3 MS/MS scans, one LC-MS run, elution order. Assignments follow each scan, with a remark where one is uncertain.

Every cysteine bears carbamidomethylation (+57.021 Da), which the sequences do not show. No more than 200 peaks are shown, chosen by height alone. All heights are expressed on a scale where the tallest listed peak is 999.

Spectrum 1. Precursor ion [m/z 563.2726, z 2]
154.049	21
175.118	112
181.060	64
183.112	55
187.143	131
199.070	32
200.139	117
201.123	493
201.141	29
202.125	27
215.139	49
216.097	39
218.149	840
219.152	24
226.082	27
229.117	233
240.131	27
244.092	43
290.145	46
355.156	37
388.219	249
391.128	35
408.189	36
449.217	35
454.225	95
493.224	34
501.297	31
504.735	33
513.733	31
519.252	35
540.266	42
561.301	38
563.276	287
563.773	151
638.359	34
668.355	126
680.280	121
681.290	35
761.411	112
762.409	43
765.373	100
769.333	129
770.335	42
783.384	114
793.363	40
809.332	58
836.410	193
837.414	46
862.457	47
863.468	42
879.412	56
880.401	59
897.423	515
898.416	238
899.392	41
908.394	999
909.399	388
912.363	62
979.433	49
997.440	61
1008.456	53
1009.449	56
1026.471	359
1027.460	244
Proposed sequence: VENDTIVDAK, carrying a sodium ion in place of a proton (+21.982 Da) at an undetermined site
Assignment confidence: probable
Runners-up: none
Fragment assignments: 187.143 [internal TI-28], 200.139 [y2-18], 201.123 [a2], 201.141 [y2-18 isotope], 202.125 [a2 isotope], 215.139 [internal TI], 216.097 [internal EN-28], 218.149 [y2], 219.152 [y2 isotope], 226.082 [internal EN-18], 229.117 [b2], 244.092 [internal EN], 355.156 [y3], 449.217 [y8^2+], 454.225 [y4], 504.735 [y9-18^2+], 513.733 [y9^2+], 563.276 [precursor^2+], 563.773 [precursor^2+ isotope], 668.355 [y6], 765.373 [y7-18], 783.384 [y7], 879.412 [y8-18], 880.401 [y8-17], 897.423 [y8], 908.394 [b8], 909.399 [b8 isotope], 979.433 [b9], 1008.456 [y9-18], 1009.449 [y9-17], 1026.471 [y9]

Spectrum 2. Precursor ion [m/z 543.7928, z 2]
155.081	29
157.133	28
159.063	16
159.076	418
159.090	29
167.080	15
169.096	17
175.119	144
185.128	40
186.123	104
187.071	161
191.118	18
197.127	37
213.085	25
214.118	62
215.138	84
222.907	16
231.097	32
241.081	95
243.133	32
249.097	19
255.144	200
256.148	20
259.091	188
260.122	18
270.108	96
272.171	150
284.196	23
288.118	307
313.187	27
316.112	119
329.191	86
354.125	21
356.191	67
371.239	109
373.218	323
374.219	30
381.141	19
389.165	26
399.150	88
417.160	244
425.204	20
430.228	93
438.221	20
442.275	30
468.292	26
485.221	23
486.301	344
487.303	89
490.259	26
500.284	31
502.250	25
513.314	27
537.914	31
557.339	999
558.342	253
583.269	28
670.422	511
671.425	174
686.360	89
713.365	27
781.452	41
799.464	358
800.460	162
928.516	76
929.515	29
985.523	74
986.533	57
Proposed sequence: none found

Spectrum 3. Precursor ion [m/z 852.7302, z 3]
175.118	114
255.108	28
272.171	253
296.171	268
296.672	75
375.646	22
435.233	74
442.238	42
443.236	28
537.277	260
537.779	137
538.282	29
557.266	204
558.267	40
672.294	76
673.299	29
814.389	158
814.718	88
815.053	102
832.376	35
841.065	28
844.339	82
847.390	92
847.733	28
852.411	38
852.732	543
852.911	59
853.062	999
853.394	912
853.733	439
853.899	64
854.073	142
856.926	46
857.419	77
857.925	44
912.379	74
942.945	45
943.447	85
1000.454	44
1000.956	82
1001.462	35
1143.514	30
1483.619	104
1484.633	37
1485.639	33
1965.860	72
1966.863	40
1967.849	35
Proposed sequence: DRGIN(+0.98)DGDYVYVDGNPVDRPYR
Assignment confidence: probable
Runners-up: none
Precursor error: +0.4 ppm
Fragment assignments: 175.118 [y1], 255.108 [b2-17], 296.171 [y4^2+], 296.672 [y4^2+ isotope], 435.233 [y3], 442.238 [b4], 443.236 [y7-17^2+], 537.277 [y9^2+], 537.779 [y9^2+ isotope], 538.282 [y9^2+ 2nd isotope], 557.266 [b5], 558.267 [b5 isotope], 672.294 [b6], 673.299 [b6 isotope], 814.389 [y21^3+], 814.718 [y21^3+ isotope], 815.053 [y21^3+ 2nd isotope], 844.339 [b8], 852.732 [precursor^3+], 853.062 [precursor^3+ isotope], 853.394 [precursor^3+ 2nd isotope], 853.733 [precursor^3+ 3rd isotope], 856.926 [y14^2+], 942.945 [y16^2+], 943.447 [y16^2+ isotope], 1000.454 [y17^2+], 1000.956 [y17^2+ isotope], 1001.462 [y17^2+ 2nd isotope], 1483.619 [b13], 1484.633 [b13 isotope], 1485.639 [b13 2nd isotope]

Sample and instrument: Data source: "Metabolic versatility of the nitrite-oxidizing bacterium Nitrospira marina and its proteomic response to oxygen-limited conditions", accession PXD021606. organism=Nitrospira marina Nb-295. Sample details: strain: Nb-295; material: cells. The protease here was trypsin. The data come from Q Exactive.